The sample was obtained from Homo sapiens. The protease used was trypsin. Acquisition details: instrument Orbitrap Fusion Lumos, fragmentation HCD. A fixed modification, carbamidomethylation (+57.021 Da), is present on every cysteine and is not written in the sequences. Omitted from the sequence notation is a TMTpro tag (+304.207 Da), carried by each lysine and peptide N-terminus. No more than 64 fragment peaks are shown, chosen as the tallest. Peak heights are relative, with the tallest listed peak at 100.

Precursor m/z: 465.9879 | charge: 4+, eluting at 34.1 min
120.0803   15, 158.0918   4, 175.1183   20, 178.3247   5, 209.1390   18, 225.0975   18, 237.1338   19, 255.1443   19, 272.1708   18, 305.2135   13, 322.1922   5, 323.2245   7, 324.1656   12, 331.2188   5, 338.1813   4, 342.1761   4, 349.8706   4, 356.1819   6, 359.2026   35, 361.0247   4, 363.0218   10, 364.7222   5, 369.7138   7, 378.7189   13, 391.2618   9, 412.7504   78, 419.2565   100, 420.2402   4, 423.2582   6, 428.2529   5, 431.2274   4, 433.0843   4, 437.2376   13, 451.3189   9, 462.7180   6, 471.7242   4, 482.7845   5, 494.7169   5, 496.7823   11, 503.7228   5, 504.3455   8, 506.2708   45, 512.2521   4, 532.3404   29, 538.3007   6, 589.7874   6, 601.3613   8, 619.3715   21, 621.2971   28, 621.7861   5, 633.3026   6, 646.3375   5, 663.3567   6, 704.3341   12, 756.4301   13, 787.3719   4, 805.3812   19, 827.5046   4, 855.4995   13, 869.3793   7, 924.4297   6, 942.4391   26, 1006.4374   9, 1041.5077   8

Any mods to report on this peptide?
Yes (oxidation on M8).

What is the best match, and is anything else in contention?
1. NISHVHTM[Oxidation]DFSPR, 0.99

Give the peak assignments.
175.1183: y1, 272.1708: y2, 359.2026: y3, 506.2708: y4, 621.2971: y5, 869.3793: y7, 1006.4374: y8, 503.7228: y8++, 621.7861: y10++, 419.2565: b1, 532.3404: b2, 619.3715: b3, 756.4301: b4, 378.7189: b4++, 855.4995: b5, 428.2529: b5++, 496.7823: b6++, 158.0918: y1-NH3, 255.1443: y2-NH3, 342.1761: y3-NH3, 704.3341: y6-CH4SO, 805.3812: y7-CH4SO, 942.4391: y8-CH4SO, 471.7242: y8-CH4SO++, 494.7169: y8-H2O++, 1041.5077: y9-CH4SO, 589.7874: y10-CH4SO++, 601.3613: b3-H2O, 369.7138: b4-H2O++, 538.3007: b7-H2O++, 391.2618: a1, 504.3455: a2, 827.5046: a5, 209.1390: internal HV-CO, 225.0975: internal SH, 237.1338: internal HV, 324.1656: internal SHV, 338.1813: internal ISH, 120.0803: imm(F), 305.2135: cleaved tag

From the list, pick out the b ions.
b1, b2, b3, b4, b5 and b6.

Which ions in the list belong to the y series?
y1, y2, y3, y4, y5, y7, y8 and y10.

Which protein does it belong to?
U3 small nucleolar RNA-associated protein 18 homolog (UTP18, Q9Y5J1), residues 520 to 532.